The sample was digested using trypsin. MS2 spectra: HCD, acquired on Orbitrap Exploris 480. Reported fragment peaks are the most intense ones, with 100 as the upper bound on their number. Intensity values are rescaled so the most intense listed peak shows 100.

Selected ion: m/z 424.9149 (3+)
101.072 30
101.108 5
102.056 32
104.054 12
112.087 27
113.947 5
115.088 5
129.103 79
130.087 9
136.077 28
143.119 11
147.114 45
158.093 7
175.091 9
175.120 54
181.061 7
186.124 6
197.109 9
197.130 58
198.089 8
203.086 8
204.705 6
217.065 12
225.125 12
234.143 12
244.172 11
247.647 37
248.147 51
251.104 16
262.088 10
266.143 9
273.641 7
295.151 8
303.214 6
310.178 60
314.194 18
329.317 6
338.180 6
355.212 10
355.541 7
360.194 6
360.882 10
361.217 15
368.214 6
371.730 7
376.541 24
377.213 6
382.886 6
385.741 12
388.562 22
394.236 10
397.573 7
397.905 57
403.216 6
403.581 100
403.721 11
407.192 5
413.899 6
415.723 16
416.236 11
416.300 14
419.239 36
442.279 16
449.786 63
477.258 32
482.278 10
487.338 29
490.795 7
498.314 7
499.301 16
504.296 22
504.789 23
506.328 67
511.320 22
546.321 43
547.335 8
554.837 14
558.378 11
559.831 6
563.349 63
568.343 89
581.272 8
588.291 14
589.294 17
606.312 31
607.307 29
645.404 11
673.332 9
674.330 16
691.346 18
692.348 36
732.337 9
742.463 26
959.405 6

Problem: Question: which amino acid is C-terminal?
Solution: Lysine (K)

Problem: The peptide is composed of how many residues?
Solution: The peptide has 11 residues.

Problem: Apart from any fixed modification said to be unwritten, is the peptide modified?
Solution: Affirmative: oxidation on M1.

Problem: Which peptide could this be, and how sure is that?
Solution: M[Oxidation]NIRPSAAIRK
Chance of being right: 99%

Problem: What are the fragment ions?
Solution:
101.108,imm(K)
104.054,imm(M)
112.087,imm(R-NH3)
129.103,y1-H2O
130.087,y1-NH3
147.114,y1
198.089,b2-CH4SO
244.172,y4 2+
262.088,b2
266.143,b4 2+
303.214,y2
371.730,y7 2+
403.581,precursor-CH4SO 3+
416.300,y3
419.239,precursor-NH3 3+
449.786,y8 2+
487.338,y4
506.328,y9 2+
554.837,y10-NH3 2+
558.378,y5
563.349,y10 2+
645.404,y6
742.463,y7

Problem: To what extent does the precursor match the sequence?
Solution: Error +7.6 ppm vs. calculated m/z 424.9117.

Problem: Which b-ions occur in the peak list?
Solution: b2 and b4.

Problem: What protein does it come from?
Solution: Antitoxin (DEACI_1997, A0A8S0WZZ1), residues 2 to 12.